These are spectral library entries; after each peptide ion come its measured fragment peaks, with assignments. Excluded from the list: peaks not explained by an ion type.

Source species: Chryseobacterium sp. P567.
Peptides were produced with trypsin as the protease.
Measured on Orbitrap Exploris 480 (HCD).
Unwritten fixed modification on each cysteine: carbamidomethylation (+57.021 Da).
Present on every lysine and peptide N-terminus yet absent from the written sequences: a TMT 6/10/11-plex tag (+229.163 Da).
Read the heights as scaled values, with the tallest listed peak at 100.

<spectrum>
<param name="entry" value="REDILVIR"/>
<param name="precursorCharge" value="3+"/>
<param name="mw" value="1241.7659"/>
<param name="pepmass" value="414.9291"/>
<productMz>112.09 158.09 175.12 185.16 193.64 199.18 213.16 227.18 230.17 258.16 271.18 288.20 315.67 326.24 370.25 372.22 387.27 408.92 428.76 478.29 498.29 500.36 613.31 613.44 630.34 726.40 728.47 743.42 828.51 839.48 856.51 927.58 955.57</productMz>
<rel_int>4.17 5.86 32.20 5.68 6.22 1.44 3.96 4.81 1.89 4.94 9.45 8.91 100.00 1.98 3.12 10.00 24.83 2.49 24.35 15.47 4.42 26.12 23.44 29.83 2.28 7.16 2.75 2.44 1.46 2.30 6.92 1.72 3.61</rel_int>
<label>"imm(R-NH3)" "y1-NH3" "y1" "int(LV-CO)" "b1 2+" "int(IL-CO)" "int(LV)" "int(IL)" "cleaved tag" "b2 2+" "y2-NH3" "y2" "b3 2+" "int(ILV)" "y3-NH3" "b4 2+" "y3" "precursor-H2O 3+" "b5 2+" "b6 2+" "b2-NH3" "y4" "b3-NH3" "y5" "b3" "b4-NH3" "y6" "b4" "a5" "b5-NH3" "b5" "a6" "b6"</label>
</spectrum>
ID confidence: very high

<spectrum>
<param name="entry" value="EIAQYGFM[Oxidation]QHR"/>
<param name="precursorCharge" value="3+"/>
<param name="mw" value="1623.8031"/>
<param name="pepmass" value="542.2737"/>
<productMz>110.07 120.08 136.08 175.12 230.17 295.15 312.18 331.22 359.21 423.21 440.24 444.30 472.30 515.34 523.27 587.27 643.40 670.34 671.39 727.36 734.34 791.36 874.45 890.42 954.42</productMz>
<rel_int>35.05 55.15 100.00 24.41 37.65 5.42 10.12 5.62 32.56 5.87 14.99 10.92 62.08 5.59 27.40 10.77 10.85 13.18 57.67 44.38 7.43 17.74 6.22 19.49 8.27</rel_int>
<label>"imm(H)" "imm(F)" "imm(Y)" "y1" "cleaved tag" "y2-NH3" "y2" "a1" "b1" "y3-NH3" "y3" "a2" "b2" "a3" "y4-CH4SO" "y4" "a4" "y5-CH4SO" "b4" "y6-CH4SO" "y5" "y6" "b6-NH3" "y7-CH4SO" "y7"</label>
</spectrum>
ID confidence: very high